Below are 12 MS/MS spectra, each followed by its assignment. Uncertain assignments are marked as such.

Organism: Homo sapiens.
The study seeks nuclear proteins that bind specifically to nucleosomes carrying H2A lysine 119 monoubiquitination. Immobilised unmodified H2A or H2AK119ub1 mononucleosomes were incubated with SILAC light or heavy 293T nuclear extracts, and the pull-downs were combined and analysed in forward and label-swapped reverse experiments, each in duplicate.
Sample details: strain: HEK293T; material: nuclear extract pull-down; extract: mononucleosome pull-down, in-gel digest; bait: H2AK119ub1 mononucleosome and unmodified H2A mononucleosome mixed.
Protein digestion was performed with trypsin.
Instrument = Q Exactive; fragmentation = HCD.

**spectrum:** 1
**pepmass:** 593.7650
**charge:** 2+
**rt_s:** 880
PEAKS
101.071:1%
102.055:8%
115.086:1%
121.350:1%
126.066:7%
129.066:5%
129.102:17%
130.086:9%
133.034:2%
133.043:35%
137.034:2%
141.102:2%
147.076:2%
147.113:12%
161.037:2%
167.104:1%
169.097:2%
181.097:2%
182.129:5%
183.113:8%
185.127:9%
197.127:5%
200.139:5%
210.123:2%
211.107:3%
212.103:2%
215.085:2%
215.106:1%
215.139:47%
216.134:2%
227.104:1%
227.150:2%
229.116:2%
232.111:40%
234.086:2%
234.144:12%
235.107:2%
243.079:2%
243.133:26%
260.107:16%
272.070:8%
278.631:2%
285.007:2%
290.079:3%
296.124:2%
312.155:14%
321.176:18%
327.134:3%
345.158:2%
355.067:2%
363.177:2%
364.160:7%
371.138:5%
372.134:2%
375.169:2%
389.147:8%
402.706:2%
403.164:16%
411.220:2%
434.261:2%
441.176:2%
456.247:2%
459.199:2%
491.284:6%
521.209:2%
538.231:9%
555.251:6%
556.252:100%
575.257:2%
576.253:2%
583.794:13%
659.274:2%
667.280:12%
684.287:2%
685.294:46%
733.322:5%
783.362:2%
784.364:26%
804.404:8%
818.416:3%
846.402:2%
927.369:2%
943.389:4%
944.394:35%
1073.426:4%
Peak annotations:
y1 185.127
y2 345.158
y3 459.199
y4 556.252
y4 2+ 278.631
y5 685.294
y6 784.364
y7 944.394
b2 243.133
b3 403.164
y5-H2O 667.280
y7-NH3 927.369
a2 215.139
a3 375.169
int VE-H2O 211.107
int PN 212.103
int EP 227.104
int VE 229.116
int C[Carbamidomethyl]V-CO 232.111
int C[Carbamidomethyl]V 260.107
int EC[Carbamidomethyl]-H2O 272.070
int EC[Carbamidomethyl] 290.079
int EC[Carbamidomethyl]V-H2O 371.138
int PNC[Carbamidomethyl] 372.134
int EC[Carbamidomethyl]V 389.147
Imm-E 102.055
Imm-C(cam) 133.043
Sequences that fit: {"LEC[Carbamidomethyl]VEPNC[Carbamidomethyl]R[Label:13C(6)15N(4)]": "99%"}
Modifications: carbamidomethylation on C3, carbamidomethylation on C8 and a heavy SILAC label on R9
Calculated monoisotopic mass: 1185.5146 Da
Error: +0.7 ppm
Explained intensity: 65%
Observed mass: 1185.515 Da

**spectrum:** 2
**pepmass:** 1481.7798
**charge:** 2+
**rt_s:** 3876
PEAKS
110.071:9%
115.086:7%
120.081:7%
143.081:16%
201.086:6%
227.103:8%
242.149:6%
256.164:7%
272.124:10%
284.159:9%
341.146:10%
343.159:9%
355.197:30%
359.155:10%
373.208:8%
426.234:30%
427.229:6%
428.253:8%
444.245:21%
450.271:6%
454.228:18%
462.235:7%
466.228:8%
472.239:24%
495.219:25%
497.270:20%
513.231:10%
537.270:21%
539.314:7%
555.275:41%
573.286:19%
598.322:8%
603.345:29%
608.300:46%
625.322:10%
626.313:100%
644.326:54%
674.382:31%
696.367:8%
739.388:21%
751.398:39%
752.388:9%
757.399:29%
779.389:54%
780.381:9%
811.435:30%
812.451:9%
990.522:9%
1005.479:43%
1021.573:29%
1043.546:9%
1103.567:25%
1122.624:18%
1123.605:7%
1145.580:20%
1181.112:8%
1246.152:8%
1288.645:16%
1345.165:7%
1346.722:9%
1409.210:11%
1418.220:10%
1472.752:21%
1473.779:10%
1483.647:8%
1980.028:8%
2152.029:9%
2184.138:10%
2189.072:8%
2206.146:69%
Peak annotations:
y5 603.345
y6 674.382
y7 811.435
y9 1021.573
y10 1122.624
y20 2206.146
y20 2+ 1103.567
y23 2+ 1246.152
b2 143.081
b3 272.124
b4 359.155
b5 472.239
b6 573.286
b7 644.326
b8 757.399
b10 1005.479
y12-H2O 1346.722
b4-H2O 341.146
b5-H2O 454.228
b6-H2O 555.275
b7-H2O 626.313
b8-H2O 739.388
a2 115.086
a5 444.245
p-H2O 2+ 1472.752
int AE 201.086
int QL 242.149
int SLTA 373.208
int SPQL 426.234
Imm-H 110.071
Sequences that fit: {"AAESLTAIPEPASPQLLETPIHASQIQK plus a sodium ion in place of a proton (+21.982 Da), site not determined": "40%"}
Observed mass: 2961.545 Da

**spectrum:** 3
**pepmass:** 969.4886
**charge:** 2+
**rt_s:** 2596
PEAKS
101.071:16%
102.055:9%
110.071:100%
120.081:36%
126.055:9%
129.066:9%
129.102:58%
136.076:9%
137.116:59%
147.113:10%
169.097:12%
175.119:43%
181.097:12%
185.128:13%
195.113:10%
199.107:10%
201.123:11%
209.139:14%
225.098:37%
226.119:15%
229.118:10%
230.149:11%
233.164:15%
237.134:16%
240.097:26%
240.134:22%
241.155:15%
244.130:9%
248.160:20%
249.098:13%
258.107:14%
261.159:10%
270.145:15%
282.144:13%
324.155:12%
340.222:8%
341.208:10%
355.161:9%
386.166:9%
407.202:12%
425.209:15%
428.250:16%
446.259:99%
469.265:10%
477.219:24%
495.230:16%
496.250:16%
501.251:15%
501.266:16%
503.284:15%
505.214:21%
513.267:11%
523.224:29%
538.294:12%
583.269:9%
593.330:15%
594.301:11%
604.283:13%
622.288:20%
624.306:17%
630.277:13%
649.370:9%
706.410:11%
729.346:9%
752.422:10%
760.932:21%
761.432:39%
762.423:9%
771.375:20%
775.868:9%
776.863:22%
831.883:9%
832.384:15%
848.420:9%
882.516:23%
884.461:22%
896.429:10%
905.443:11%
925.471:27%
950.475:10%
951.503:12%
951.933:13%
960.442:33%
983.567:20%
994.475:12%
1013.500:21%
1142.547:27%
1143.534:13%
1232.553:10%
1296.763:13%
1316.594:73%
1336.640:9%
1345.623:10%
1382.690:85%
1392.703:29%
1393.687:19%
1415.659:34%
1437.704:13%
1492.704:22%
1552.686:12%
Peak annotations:
y1 147.113
y2 248.160
y4 446.259
y5 593.330
y6 706.410
y8 950.475
y11 1336.640
y12 1437.704
y15 2+ 905.443
b2 244.130
b4 501.266
b10 1232.553
b11 1345.623
b12 1492.704
b15 2+ 896.429
y1-H2O 129.102
y2-H2O 230.149
y4-H2O 428.250
b2-H2O 226.119
b3-H2O 355.161
Imm-E 102.055
Imm-F 120.081
Sequences that fit: {"KDEKTD[Carbamidomethyl]TLEDLFPTTK": "60%", "KDEKTDTLED[Carbamidomethyl]LFPTTK": "5%", "KDEKTDTLE[Carbamidomethyl]DLFPTTK": "5%"}
The doubt is over which residue is modified.
Observed mass: 1936.963 Da

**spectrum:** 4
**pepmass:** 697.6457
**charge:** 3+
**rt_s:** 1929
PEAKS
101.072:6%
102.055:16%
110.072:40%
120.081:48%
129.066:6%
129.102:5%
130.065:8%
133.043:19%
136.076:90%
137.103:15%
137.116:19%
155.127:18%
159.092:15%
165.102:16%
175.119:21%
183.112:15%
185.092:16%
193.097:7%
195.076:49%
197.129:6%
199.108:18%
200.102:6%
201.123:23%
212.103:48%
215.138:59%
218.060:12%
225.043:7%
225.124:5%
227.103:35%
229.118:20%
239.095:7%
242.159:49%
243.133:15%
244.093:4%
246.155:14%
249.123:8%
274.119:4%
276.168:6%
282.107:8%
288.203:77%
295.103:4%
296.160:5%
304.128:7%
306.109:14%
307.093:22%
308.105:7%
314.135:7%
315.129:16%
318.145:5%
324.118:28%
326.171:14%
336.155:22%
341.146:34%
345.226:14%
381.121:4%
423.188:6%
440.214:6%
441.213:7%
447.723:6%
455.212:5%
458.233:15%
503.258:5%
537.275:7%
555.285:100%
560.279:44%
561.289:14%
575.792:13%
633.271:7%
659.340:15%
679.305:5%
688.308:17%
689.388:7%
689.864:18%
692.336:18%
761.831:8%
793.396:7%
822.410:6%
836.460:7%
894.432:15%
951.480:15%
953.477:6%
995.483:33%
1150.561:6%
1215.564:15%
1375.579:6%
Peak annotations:
y1 155.127
y2 242.159
y4 458.233
y5 555.285
y6 692.336
y7 793.396
y8 894.432
y8 2+ 447.723
y9 995.483
y11 1215.564
y12 1375.579
y12 2+ 688.308
y13 2+ 761.831
b2 212.103
b3 341.146
b4 440.214
y1-H2O 137.116
y4-NH3 441.213
y5-H2O 537.275
y12-H2O 2+ 679.305
b2-NH3 195.076
b3-NH3 324.118
b4-NH3 423.188
int PS 185.092
int PE-CO 199.108
int EV-CO 201.123
int C[Carbamidomethyl]G 218.060
int PE 227.103
int EV 229.118
int FC[Carbamidomethyl] 308.105
int PSE 314.135
int PEV 326.171
int C[Carbamidomethyl]GY 381.121
int PEVE 455.212
Imm-E 102.055
Imm-H 110.072
Imm-F 120.081
Imm-C(cam) 133.043
Imm-Y 136.076
Sequences that fit: {"NPEVEFC[Carbamidomethyl]GYTTTHPSESK[Label:13C(6)15N(2)]": "99%"}
Modifications: carbamidomethylation on C7 and a heavy SILAC label on K18
Calculated monoisotopic mass: 2089.9142 Da
Error: +0.5 ppm
Explained intensity: 59%
Observed mass: 2089.915 Da

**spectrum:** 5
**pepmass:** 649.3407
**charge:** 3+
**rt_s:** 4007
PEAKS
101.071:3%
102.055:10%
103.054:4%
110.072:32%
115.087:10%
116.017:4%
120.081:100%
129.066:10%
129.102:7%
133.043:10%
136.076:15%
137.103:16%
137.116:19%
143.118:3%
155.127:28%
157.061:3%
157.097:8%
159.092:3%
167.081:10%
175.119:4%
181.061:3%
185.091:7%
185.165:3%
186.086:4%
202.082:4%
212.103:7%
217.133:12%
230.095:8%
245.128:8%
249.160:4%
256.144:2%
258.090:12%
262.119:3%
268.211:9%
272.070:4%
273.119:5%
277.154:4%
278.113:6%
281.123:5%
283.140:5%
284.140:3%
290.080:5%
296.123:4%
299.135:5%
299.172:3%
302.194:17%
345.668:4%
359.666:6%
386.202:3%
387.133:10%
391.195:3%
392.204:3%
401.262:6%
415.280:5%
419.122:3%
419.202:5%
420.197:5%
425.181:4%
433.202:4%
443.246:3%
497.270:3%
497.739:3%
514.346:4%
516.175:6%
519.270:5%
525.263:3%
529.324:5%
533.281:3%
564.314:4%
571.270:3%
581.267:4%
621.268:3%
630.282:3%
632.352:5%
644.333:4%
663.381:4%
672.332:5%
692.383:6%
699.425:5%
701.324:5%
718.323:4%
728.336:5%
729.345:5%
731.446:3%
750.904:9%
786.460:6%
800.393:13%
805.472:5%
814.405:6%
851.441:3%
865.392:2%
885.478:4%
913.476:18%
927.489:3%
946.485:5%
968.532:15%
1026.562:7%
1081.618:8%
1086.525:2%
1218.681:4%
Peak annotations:
y1 155.127
y2 268.211
y3 415.280
y4 529.324
y5 692.383
y6 805.472
y7 968.532
y8 1081.618
y9 1218.681
y12 2+ 750.904
y14 2+ 851.441
b2 245.128
b7 728.336
b8 865.392
b8 2+ 433.202
b10 2+ 571.270
y1-H2O 137.116
a2 217.133
int PSN-H2O 281.123
int PNA 283.140
int PSN 299.135
int LYN 391.195
int PNAH 420.197
int YNF 425.181
int PNAHI 533.281
int PSNPNA 581.267
Imm-H 110.072
Imm-F 120.081
Imm-Y 136.076
Sequences that fit: {"FPSNPNAHIYLYNFLK[Label:13C(6)15N(2)]": "99%"}
Modifications: a heavy SILAC label on K16
Calculated monoisotopic mass: 1944.9978 Da
Error: +1.3 ppm
Explained intensity: 46%
Observed mass: 1945.000 Da

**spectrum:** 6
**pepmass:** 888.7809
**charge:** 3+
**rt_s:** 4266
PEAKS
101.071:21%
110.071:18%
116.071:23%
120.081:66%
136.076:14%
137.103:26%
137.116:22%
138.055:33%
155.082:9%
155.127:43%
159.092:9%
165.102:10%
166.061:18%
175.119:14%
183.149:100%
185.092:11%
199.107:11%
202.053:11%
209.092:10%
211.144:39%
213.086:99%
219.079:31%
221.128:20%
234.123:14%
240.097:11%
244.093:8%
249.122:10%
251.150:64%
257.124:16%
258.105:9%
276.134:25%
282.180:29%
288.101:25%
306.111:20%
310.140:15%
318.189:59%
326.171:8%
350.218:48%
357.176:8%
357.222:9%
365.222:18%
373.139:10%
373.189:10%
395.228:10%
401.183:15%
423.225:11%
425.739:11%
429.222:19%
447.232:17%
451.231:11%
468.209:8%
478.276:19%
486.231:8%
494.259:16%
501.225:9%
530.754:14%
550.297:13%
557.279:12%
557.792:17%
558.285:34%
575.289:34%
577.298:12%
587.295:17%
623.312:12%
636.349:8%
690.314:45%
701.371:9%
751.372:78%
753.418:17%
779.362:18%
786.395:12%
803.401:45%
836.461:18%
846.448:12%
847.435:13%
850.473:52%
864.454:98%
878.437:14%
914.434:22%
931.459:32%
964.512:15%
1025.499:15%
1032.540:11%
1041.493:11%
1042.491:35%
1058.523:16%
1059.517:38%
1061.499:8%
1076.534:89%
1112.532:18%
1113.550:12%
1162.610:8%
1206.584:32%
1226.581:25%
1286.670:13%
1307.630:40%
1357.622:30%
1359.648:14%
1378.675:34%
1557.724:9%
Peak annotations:
y1 155.127
y2 318.189
y3 447.232
y4 575.289
y5 690.314
y6 803.401
y7 931.459
y8 1059.517
y9 1206.584
y10 1307.630
y11 1378.675
b2 251.150
b3 350.218
b4 478.276
b6 636.349
b7 751.372
b8 864.454
b10 1076.534
b11 2+ 587.295
b12 1286.670
y1-H2O 137.116
y3-H2O 429.222
y4-H2O 557.279
y7-NH3 914.434
y8-NH3 1042.491
y13-NH3 2+ 786.395
b8-H2O 846.448
b8-NH3 847.435
b10-H2O 1058.523
a8 836.461
int LP-CO 183.149
int PD-CO 185.092
int LP 211.144
int PD 213.086
int TF-CO 221.128
int QE-H2O 240.097
int DQ 244.093
int TF 249.122
int QQ 257.124
int QE 258.105
int FQ 276.134
int PIA 282.180
int PDP 310.140
int DLP 326.171
int QLD 357.176
int LPDP 423.225
int PDPIA 494.259
Imm-Q 101.071
Imm-H 110.071
Imm-F 120.081
Imm-Y 136.076
Sequences that fit: {"IHVQGTDLPDPIATFQQLDQEYK[Label:13C(6)15N(2)]": "99%"}
Modifications: a heavy SILAC label on K23
Calculated monoisotopic mass: 2663.3322 Da
Error: -4.3 ppm
Explained intensity: 67%
Observed mass: 2663.321 Da

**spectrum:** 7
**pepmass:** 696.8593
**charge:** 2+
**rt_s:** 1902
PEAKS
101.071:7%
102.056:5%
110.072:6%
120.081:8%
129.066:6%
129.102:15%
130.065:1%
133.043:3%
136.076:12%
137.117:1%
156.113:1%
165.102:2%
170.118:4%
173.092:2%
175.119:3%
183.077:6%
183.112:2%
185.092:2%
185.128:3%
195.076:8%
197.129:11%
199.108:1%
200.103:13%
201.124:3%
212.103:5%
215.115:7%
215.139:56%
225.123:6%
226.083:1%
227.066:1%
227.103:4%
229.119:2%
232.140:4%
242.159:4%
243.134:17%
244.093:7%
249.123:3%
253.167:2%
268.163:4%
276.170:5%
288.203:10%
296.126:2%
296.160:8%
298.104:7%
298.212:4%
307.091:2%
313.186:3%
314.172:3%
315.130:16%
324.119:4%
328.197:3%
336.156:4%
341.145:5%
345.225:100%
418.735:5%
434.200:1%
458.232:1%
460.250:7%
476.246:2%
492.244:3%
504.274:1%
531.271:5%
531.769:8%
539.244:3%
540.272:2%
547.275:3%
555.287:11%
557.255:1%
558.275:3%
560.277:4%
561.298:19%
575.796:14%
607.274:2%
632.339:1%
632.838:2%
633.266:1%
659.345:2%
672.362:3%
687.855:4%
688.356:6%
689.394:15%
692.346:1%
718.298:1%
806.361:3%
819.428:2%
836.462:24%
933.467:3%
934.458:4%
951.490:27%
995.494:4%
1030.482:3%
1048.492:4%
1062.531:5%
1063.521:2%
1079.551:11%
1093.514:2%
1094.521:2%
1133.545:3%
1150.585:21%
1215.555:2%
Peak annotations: none
Sequences that fit: no reliable match
Observed mass: 1391.704 Da

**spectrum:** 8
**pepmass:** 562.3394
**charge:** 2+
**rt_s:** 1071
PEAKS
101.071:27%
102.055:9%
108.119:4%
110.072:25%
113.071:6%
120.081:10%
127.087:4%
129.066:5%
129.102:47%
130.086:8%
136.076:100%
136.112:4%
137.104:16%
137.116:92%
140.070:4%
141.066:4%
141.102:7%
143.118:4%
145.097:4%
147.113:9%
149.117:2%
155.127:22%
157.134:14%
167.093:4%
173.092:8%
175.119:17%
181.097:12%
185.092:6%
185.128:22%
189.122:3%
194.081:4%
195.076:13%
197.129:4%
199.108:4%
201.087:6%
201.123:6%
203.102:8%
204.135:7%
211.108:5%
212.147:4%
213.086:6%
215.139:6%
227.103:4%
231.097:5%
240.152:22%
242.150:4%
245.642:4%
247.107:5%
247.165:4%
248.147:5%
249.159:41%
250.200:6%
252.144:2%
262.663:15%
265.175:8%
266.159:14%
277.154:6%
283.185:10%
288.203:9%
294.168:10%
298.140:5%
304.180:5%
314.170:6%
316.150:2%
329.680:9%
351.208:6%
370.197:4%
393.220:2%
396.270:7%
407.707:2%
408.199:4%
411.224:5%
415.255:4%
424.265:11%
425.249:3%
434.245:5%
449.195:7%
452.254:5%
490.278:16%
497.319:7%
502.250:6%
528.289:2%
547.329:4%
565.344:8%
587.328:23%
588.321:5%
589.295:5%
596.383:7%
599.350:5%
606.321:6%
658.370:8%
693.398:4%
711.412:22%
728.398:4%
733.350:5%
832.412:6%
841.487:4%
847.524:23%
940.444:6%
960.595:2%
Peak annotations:
y1 155.127
y2 283.185
y3 396.270
y4 497.319
y4 2+ 249.159
y5 596.383
y6 711.412
y7 847.524
y7 2+ 424.265
y8 960.595
b2 277.154
b4 528.289
b6 728.398
b7 841.487
y1-H2O 137.116
y2-H2O 265.175
y2-NH3 266.159
y6-H2O 693.398
y7-H2O 2+ 415.255
int DVT-H2O 298.140
int DVT 316.150
Imm-Q 101.071
Imm-Y 136.076
Sequences that fit: {"YLK[Label:13C(6)15N(2)]DVTLQK[Label:13C(6)15N(2)]": "99%"}
Modifications: a heavy SILAC label on K3 and a heavy SILAC label on K9
Calculated monoisotopic mass: 1122.6620 Da
Error: +2.0 ppm
Explained intensity: 42%
Observed mass: 1122.664 Da

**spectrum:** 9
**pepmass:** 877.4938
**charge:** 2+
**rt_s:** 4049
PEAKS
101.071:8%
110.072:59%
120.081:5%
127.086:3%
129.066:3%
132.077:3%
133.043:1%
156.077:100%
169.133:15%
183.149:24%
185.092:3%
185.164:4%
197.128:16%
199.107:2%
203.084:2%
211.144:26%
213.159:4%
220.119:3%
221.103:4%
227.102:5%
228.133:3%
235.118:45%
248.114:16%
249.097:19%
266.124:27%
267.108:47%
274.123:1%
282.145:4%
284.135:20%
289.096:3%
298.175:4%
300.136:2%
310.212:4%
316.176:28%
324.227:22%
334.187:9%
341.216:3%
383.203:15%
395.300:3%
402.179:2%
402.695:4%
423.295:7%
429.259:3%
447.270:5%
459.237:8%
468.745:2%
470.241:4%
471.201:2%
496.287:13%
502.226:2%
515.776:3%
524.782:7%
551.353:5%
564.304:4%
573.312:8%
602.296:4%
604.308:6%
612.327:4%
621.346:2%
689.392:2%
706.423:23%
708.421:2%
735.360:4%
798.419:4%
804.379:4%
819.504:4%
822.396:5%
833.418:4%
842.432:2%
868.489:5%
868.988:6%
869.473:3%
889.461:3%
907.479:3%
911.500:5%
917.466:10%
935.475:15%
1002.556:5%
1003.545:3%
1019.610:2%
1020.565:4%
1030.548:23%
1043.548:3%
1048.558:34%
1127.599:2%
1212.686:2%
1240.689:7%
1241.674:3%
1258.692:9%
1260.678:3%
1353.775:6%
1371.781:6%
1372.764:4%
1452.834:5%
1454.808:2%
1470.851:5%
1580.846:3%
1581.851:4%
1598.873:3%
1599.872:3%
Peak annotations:
y1 156.077
y2 284.135
y3 383.203
y4 496.287
y6 706.423
y7 819.504
b2 235.118
b3 334.187
b4 447.270
b6 735.360
b7 822.396
b8 935.475
b9 1048.558
b9 2+ 524.782
b10 2+ 573.312
b11 1258.692
b12 1371.781
b13 1470.851
y2-H2O 266.124
y2-NH3 267.108
y6-NH3 689.392
b3-H2O 316.176
b4-H2O 429.259
b7-H2O 804.379
b7-H2O 2+ 402.695
b8-H2O 917.466
b8-H2O 2+ 459.237
b9-H2O 1030.548
b9-H2O 2+ 515.776
b10-H2O 1127.599
b10-H2O 2+ 564.304
b11-H2O 1240.689
b11-NH3 1241.674
b12-H2O 1353.775
b13-H2O 1452.834
a8 907.479
a9 1020.565
p-H2O 2+ 868.489
int PV-CO 169.133
int LP-CO 183.149
int VL-CO 185.164
int PV 197.128
int LP 211.144
int VL 213.159
int VQ 228.133
int LC[Carbamidomethyl] 274.123
int C[Carbamidomethyl]Q 289.096
int PVL 310.212
int LLP 324.227
int LVQ 341.216
int LC[Carbamidomethyl]Q 402.179
int PILV 423.295
int PVLC[Carbamidomethyl] 470.241
int PILVQ 551.353
Imm-Q 101.071
Imm-H 110.072
Imm-C(cam) 133.043
p-H2O 2+ M+1 868.988
Sequences that fit: {"HPVLC[Carbamidomethyl]QSLLPILVQH": "99%"}
Modifications: carbamidomethylation on C5
Calculated monoisotopic mass: 1752.9709 Da
Error: +1.2 ppm
Explained intensity: 82%
Observed mass: 1752.973 Da

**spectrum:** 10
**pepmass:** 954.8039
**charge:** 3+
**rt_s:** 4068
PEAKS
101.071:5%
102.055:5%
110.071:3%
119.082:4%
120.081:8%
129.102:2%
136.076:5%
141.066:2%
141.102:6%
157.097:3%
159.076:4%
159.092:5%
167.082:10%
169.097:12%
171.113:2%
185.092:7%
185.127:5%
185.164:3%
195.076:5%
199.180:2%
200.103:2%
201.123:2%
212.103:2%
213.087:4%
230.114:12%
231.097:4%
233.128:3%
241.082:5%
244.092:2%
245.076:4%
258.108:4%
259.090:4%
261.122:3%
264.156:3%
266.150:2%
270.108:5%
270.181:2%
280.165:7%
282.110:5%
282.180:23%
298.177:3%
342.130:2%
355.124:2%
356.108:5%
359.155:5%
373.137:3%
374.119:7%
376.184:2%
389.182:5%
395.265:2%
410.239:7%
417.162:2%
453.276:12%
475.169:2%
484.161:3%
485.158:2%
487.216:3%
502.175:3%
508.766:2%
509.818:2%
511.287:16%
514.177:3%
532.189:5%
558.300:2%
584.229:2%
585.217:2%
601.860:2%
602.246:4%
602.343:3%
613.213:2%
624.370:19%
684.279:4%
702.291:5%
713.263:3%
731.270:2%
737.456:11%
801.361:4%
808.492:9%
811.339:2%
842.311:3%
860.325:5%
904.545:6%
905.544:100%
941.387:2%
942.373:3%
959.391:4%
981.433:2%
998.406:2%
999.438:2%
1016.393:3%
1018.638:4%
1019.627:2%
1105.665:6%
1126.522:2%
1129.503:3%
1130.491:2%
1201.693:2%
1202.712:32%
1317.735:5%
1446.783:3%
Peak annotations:
y1 185.127
y2 282.180
y3 410.239
y4 511.287
y5 624.370
y6 737.456
y7 808.492
y8 905.544
y8 2+ 453.276
y9 1018.638
y9 2+ 509.818
y10 1105.665
y11 1202.712
y11 2+ 601.860
y12 1317.735
y13 1446.783
b2 230.114
b3 359.155
b4 487.216
b5 602.246
b7 860.325
b8 959.391
b10 1129.503
b2-H2O 212.103
b2-NH3 213.087
b3-NH3 342.130
b5-H2O 584.229
b5-NH3 585.217
b7-H2O 842.311
b8-H2O 941.387
b8-NH3 942.373
b9-H2O 998.406
int VG-CO 129.102
int GT-H2O 141.066
int PA-CO 141.102
int VG 157.097
int GT 159.076
int PS-H2O 167.082
int PA 169.097
int GL 171.113
int PS 185.092
int SL 201.123
int TE 231.097
int EE-H2O 241.082
int QD 244.092
int DE 245.076
int QE 258.108
int EE 259.090
int VGL 270.181
int PSL-H2O 280.165
int PSL 298.177
int EQD-H2O 355.124
int DEE-H2O 356.108
int EQD 373.137
int DEE 374.119
int LPAL 395.265
int GTEE 417.162
int TEED 475.169
int EQDE 502.175
Imm-Q 101.071
Imm-E 102.055
Sequences that fit: {"TQEQDEEVGLGTEEDPSLPALLTQPR[Label:13C(6)15N(4)]": "99%"}
Modifications: a heavy SILAC label on R26
Calculated monoisotopic mass: 2861.3806 Da
Error: +3.2 ppm
Explained intensity: 77%
Observed mass: 2861.390 Da

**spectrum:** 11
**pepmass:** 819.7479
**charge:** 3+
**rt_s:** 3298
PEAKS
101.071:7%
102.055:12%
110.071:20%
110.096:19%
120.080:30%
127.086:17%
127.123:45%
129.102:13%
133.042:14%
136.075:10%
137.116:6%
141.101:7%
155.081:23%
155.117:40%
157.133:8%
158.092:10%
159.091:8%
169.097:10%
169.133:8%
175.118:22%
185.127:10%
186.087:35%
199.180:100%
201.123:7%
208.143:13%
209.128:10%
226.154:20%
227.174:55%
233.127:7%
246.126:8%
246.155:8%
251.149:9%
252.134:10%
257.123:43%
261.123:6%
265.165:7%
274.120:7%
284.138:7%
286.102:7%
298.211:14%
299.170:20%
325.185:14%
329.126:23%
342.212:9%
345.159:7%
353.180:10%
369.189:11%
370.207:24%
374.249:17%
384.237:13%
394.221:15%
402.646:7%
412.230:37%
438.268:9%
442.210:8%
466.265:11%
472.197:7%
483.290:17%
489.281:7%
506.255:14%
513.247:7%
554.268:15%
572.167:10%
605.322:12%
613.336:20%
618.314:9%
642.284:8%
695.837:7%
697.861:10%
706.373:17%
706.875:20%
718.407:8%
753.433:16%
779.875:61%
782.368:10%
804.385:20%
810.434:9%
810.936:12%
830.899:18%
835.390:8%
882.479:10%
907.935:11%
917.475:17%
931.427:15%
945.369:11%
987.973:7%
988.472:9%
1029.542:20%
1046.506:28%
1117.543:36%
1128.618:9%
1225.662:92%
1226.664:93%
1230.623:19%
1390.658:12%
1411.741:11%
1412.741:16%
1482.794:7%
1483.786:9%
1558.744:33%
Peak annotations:
y1 175.118
y2 246.155
y3 374.249
y4 489.281
y5 618.314
y6 804.385
y8 1046.506
y9 1117.543
y10 1230.623
y11 1390.658
y11 2+ 695.837
y13 1558.744
y13 2+ 779.875
y16 2+ 931.427
y17 2+ 987.973
b2 227.174
b3 298.211
b5 483.290
y1-NH3 158.092
y14-H2O 2+ 835.390
b5-NH3 466.265
a2 199.180
int ANA 257.123
int IAN 299.170
int PAC[Carbamidomethyl] 329.126
int AC[Carbamidomethyl]L 345.159
int IANA 370.207
int PAC[Carbamidomethyl]L 442.210
int PAC[Carbamidomethyl]LA 513.247
int PAC[Carbamidomethyl]LAE 642.284
Imm-E 102.055
Imm-C(cam) 133.042
y17 2+ M+1 988.472
Sequences that fit: {"IIANALSSEPAC[Carbamidomethyl]LAEIE[Carbamidomethyl]EDKAR": "85%", "IIANALSSEPAC[Carbamidomethyl]LAEIEE[Carbamidomethyl]DKAR": "5%"}
The doubt is over which residue is modified.
Modifications: carbamidomethylation on C12 and carbamidomethylation on E17
Calculated monoisotopic mass: 2456.2217 Da
Error: +0.1 ppm
Explained intensity: 39%
Observed mass: 2456.222 Da

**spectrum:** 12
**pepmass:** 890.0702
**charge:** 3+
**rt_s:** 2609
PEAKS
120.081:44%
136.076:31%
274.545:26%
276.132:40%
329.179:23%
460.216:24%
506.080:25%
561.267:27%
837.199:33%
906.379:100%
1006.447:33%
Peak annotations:
y3 329.179
y4 460.216
y5 561.267
y8 906.379
b2 276.132
Imm-F 120.081
Sequences that fit: {"FQGASNLTLSETQNGDVSEETMGSR[Label:13C(6)15N(4)]": "60%"}
Observed mass: 2667.189 Da